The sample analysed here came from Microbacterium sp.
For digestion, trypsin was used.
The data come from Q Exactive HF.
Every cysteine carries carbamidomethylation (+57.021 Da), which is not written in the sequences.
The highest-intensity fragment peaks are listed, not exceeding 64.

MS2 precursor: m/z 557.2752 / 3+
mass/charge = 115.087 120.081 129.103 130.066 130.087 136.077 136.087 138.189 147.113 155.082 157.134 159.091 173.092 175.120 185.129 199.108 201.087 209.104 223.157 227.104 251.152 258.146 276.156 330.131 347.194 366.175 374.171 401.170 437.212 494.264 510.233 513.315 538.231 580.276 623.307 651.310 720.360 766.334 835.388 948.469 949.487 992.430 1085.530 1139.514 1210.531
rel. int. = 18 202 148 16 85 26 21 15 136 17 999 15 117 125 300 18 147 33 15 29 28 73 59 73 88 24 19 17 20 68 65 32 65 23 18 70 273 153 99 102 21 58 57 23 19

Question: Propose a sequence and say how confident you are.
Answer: ALAEEAHLDPEFAEK
Reliability: very strong, 99%

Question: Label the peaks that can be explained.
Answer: {"147.113": "y1", "276.156": "y2", "347.194": "y3", "494.264": "y4", "623.307": "y5", "720.360": "y6", "835.388": "y7", "948.469": "y8", "1085.530": "y9", "185.129": "b2", "129.103": "y1-H2O", "130.087": "y1-NH3", "258.146": "y2-H2O", "157.134": "a2", "173.092": "internal AE-CO", "199.108": "internal PE-CO", "201.087": "internal AE", "209.104": "internal AH", "223.157": "internal HL-CO", "227.104": "internal PE", "251.152": "internal HL", "330.131": "internal AEE", "374.171": "internal PEF", "401.170": "internal AEEA", "120.081": "imm F"}

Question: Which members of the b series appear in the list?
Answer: b2.